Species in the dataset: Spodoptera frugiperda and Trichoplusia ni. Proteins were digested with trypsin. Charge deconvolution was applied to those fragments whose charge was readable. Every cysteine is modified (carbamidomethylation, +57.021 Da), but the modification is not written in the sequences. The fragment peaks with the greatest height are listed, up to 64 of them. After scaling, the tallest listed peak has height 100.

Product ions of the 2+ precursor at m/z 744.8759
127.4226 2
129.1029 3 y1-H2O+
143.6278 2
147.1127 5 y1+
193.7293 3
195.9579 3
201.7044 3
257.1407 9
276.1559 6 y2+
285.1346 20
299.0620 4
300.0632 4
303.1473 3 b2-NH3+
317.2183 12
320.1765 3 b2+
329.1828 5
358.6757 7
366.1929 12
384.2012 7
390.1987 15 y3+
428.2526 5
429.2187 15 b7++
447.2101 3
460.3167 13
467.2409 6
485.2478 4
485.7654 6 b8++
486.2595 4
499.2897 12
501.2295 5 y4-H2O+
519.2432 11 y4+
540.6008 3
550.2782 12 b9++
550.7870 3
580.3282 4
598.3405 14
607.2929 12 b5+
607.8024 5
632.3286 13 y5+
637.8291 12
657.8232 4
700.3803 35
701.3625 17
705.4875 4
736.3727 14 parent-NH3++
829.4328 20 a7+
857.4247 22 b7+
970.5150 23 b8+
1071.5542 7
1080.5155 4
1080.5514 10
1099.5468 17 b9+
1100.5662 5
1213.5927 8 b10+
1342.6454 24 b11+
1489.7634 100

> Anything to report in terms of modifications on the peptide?
No, there is none to report.

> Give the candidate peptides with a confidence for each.
YRDTAHILENEK [99%]

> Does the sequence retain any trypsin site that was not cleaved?
1 left uncut: after R2.

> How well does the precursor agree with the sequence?
Error +0.3 ppm vs. calculated m/z 744.8757.